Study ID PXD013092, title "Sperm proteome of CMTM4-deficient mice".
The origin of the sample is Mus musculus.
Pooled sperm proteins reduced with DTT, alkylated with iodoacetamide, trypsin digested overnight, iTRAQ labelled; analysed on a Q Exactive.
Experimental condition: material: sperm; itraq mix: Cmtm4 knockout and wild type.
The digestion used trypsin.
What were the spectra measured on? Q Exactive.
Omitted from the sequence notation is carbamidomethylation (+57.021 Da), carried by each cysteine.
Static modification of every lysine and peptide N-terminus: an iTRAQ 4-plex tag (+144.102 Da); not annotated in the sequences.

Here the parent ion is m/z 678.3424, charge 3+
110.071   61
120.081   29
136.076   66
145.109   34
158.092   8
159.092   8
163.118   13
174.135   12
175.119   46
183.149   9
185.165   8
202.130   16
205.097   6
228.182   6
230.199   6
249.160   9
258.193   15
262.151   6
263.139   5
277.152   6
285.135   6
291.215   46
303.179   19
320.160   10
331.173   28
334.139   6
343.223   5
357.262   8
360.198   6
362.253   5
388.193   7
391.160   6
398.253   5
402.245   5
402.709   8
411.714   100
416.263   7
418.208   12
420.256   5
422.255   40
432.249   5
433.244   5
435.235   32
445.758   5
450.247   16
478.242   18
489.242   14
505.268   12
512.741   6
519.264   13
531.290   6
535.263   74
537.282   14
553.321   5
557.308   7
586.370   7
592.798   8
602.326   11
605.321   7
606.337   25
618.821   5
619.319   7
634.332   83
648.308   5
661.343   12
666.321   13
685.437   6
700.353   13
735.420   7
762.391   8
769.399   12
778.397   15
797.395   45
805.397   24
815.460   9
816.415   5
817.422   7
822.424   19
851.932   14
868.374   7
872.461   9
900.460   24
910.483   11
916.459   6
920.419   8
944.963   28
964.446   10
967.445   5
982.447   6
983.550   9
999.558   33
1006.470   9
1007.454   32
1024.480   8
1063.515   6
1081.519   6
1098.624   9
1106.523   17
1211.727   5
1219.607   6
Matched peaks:
120.081: immonium F
136.076: immonium Y
145.109: tag ion
158.092: y(1)-NH3
174.135: a(1)
175.119: y(1)
202.130: b(1)
205.097: internal-FG
263.139: internal-VY
303.179: a(2)
320.160: internal-GVY
331.173: b(2)
334.139: internal-EFG
388.193: internal-GSSR
402.709: y(7)-H2O++
411.714: y(7)++
418.208: y(3)-NH3
433.244: internal-GVYL
435.235: y(3)
450.247: a(3)
478.242: b(3)
512.741: y(9)++
519.264: y(14)+++
535.263: b(4)
606.337: a(5)
618.821: y(11)++
619.319: y(11)++ M+1
634.332: b(5)
661.343: y(5)-NH3
700.353: y(12)++
769.399: y(14)-H2O++
778.397: y(14)++
797.395: b(6)
805.397: y(7)-NH3
822.424: y(7)
851.932: y(15)++
910.483: b(7)
916.459: y(16)++
920.419: y(8)-NH3
1006.470: y(9)-H2O
1007.454: y(9)-NH3
1024.480: y(9)
1106.523: y(10)-NH3
1219.607: y(11)-NH3
Likeliest peptide: GEFGVYLVSDGSSRPYR (confidence 99%)
Elemental formula: C88[13C]3H137N24[15N]O28 | Calculated monoisotopic mass: 2032.0136 Da | Error: -4.0 ppm | Share of listed intensity explained: 61% | Protein's organism: Mus musculus | Order taken from the database: S9-D10, G11-R14, P15-Y16